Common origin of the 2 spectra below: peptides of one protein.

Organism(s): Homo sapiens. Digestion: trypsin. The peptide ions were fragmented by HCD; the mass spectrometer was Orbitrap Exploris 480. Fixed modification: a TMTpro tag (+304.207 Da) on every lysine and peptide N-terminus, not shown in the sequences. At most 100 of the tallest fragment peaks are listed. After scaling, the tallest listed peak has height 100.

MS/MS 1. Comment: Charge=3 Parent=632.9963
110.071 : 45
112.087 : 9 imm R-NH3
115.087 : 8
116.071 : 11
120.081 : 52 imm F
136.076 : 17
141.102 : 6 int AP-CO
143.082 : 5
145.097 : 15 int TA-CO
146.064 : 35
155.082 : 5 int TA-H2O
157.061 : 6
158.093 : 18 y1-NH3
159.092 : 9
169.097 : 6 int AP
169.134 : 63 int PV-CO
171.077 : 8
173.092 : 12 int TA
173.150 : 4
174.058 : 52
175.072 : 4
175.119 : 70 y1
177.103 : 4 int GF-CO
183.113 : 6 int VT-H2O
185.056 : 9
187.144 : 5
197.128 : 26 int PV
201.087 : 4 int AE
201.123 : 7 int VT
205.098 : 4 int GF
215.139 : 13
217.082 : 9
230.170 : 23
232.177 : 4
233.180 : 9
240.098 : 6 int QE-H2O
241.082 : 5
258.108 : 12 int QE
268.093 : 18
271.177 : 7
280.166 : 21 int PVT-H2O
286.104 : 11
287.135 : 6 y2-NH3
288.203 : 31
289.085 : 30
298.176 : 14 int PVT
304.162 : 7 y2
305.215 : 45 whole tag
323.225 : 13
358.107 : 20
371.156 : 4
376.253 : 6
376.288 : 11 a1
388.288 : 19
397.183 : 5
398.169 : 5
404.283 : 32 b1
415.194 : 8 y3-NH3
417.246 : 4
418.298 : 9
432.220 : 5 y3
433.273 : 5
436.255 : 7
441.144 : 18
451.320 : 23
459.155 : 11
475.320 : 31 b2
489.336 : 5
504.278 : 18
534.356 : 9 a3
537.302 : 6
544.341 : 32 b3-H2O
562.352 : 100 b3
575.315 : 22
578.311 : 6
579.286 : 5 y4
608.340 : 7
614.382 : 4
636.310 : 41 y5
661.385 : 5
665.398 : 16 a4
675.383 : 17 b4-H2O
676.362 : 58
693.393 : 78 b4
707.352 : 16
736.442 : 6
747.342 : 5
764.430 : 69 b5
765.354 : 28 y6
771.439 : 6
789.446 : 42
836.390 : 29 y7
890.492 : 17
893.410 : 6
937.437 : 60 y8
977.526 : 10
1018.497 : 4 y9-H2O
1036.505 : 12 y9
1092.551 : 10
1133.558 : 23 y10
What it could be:
  VASMAPVTAEGFQER	almost certain, 99%

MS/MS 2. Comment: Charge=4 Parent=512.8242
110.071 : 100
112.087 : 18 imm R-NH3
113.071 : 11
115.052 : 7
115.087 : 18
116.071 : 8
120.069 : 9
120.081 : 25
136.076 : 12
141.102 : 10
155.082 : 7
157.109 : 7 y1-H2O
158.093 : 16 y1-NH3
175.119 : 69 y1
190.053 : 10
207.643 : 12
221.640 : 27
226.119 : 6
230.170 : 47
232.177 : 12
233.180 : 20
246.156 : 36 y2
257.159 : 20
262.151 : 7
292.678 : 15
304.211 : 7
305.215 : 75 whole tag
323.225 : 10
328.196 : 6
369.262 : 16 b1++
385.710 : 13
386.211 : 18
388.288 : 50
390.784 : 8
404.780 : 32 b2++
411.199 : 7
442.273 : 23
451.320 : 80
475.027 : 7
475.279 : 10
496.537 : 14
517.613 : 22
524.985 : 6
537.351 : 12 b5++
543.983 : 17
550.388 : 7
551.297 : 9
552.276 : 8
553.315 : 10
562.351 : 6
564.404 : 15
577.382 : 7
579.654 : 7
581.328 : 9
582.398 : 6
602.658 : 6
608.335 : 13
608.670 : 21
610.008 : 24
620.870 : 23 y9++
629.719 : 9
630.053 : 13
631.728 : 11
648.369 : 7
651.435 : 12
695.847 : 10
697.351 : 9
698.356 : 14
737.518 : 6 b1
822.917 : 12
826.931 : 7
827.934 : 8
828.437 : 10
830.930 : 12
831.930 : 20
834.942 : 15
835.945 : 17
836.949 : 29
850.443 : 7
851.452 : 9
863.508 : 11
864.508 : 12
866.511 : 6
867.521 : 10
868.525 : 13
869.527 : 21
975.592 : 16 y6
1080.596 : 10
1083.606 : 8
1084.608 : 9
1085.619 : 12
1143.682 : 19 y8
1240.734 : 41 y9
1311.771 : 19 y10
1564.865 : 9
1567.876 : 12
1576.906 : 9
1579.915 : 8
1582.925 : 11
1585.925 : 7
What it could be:
  KAPPAPAKEAR	almost certain, 99%

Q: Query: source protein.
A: Cytoplasmic 60S subunit biogenesis factor ZNF622 (ZNF622, Q969S3).

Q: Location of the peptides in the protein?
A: VASMAPVTAEGFQER (36-50), KAPPAPAKEAR (146-156).

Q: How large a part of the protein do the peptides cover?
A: 26 of 477 residues covered (5%).